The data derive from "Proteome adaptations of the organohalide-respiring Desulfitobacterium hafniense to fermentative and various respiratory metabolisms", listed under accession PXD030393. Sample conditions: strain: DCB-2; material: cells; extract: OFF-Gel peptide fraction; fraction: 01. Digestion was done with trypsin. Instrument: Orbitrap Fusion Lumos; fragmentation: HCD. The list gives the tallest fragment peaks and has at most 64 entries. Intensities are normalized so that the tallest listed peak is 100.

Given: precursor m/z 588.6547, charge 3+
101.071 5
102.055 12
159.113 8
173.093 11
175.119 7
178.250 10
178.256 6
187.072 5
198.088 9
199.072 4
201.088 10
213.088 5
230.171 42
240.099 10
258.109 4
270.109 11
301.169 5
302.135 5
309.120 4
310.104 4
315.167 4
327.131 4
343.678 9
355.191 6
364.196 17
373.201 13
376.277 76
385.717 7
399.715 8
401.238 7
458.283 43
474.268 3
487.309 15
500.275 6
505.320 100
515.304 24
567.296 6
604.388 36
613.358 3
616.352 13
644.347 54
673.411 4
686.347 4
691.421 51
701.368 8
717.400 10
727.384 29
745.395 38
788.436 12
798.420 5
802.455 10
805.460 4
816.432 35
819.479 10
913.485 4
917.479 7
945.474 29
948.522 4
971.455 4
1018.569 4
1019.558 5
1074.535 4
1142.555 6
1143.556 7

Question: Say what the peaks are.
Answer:
376.277,y1
505.320,y2
604.388,y3
691.421,y4
819.479,y5
948.522,y6
1019.558,y7
458.283,b1
515.304,b2
644.347,b3
745.395,b4
373.201,b4(2+)
816.432,b5
945.474,b6
673.411,y4-18
802.455,y5-17
401.238,y5-18(2+)
727.384,b4-18
364.196,b4-18(2+)
798.420,b5-18
399.715,b5-18(2+)
1142.555,b8-18
487.309,a2
616.352,a3
717.400,a4
788.436,a5
917.479,a6
173.093,internal TA
187.072,internal GE
201.088,internal AE
240.099,internal EQ-18
258.109,internal EQ
302.135,internal ETA
315.167,internal QSV
101.071,Imm-Q
102.055,Imm-E
230.171,tag ion
1143.556,b8-18 iso1

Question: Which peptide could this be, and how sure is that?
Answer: [TMT6plex]-K[Succinyl]GETAEQSVEK[TMT6plex]
Assignment confidence: 0.90